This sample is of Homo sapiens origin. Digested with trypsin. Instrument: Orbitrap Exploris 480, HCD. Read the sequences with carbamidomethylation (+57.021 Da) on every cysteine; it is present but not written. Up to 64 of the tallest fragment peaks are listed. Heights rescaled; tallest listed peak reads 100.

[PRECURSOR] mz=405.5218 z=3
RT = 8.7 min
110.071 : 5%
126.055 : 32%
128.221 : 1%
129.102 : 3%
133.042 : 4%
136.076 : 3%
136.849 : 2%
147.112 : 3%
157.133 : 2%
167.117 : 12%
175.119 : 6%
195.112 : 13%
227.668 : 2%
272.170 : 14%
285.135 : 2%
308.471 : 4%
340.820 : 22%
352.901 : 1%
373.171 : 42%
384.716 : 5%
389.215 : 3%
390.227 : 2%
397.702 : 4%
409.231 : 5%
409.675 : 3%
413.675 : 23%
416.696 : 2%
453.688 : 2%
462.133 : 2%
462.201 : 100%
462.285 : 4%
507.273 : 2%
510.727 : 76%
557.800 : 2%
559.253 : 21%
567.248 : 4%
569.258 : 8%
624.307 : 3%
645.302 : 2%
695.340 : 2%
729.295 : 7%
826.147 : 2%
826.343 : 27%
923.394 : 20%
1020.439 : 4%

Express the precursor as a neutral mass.
1213.544 Da, from (m/z − 1.00728) × 3.

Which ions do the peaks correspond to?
{"y1 +R": 175.119, "y2 +P": 272.170, "y3 +H": 409.231, "y4 +C": 569.258, "y4²⁺": 285.135, "y5 +C": 729.295, "y6 +P": 826.343, "y6²⁺": 413.675, "y7 +P": 923.394, "y7²⁺": 462.201, "y7³⁺": 308.471, "y8 +P": 1020.439, "y8²⁺": 510.727, "y8³⁺": 340.820, "y9²⁺ +P": 559.253, "y9³⁺": 373.171, "b2 +PP": 195.112, "b4 +PP": 389.215, "y7-NH3²⁺": 453.688, "a2": 167.117, "imm. H": 110.071, "imm. C(cam)": 133.042}

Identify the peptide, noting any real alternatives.
  PPPPPCCHPR, probability 99%